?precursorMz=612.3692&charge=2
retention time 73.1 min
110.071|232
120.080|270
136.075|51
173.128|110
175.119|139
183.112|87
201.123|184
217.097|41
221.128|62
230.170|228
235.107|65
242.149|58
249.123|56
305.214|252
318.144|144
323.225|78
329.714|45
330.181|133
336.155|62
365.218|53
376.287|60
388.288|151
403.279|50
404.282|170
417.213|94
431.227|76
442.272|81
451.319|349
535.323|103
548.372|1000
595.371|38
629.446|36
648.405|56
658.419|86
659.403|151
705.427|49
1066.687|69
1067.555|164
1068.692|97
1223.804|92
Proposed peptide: VTFSLQPK[TMTpro] (tentative, 60%)
Ion assignments: 548.372 (y2), 451.319 (y1), 120.080 (Imm-F), 305.214 (intact tag), 201.123 (b2), 659.403 (y3-17), 318.144 (int TFS-18), 330.181 (b3-18), 173.128 (a2), 417.213 (b4-18), 183.112 (b2-18), 658.419 (y3-18), 235.107 (int FS), 221.128 (int TF-28), 336.155 (int TFS), 242.149 (int LQ), 249.123 (int TF), 217.097 (int FS-18)

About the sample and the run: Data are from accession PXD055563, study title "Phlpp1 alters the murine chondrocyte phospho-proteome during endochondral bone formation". The sample was obtained from Mus musculus. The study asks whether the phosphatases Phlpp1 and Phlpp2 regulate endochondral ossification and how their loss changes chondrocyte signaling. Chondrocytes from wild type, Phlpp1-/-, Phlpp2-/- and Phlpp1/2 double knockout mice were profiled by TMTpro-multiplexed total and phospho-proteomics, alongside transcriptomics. Conditions of this sample: material: chondrocytes; extract: total protein (unenriched); fraction: 10. Protein digestion was performed with trypsin. Instrument = Orbitrap Fusion Lumos.